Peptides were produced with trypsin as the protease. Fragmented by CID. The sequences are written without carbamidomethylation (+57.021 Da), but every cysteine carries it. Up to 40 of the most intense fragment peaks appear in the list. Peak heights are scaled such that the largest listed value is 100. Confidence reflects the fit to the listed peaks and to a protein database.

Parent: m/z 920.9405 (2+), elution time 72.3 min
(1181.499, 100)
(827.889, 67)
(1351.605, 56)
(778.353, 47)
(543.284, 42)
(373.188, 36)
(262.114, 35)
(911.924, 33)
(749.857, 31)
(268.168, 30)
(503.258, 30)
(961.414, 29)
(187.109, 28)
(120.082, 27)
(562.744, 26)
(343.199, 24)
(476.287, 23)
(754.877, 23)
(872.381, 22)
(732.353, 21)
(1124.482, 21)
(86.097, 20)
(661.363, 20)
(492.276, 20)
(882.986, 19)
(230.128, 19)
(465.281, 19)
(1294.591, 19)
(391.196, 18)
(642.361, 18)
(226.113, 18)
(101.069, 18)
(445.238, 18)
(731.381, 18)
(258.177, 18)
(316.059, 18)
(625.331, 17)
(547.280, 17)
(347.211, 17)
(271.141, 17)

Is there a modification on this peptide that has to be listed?
None.

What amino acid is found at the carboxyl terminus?
Arginine, i.e. R.

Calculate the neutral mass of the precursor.
Neutral mass = 2 × (m/z − 1.00728) = 1839.866 Da.

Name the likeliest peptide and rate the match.
- VSVGFGIGYDDDIEQAR	99%

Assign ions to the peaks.
1181.499 = y10, 827.889 = y15 2+, 1351.605 = y12, 778.353 = y14 2+, 911.924 = parent-H2O 2+, 749.857 = y13 2+, 268.168 = b3-H2O, 503.258 = y4, 961.414 = y8, 187.109 = b2, 120.082 = imm(F), 562.744 = y9 2+, 343.199 = b4, 1124.482 = y9, 86.097 = imm(L/I), 1294.591 = y11, 391.196 = SVGF internal, 642.361 = b7-H2O, 731.381 = y6, 258.177 = a3, 547.280 = b6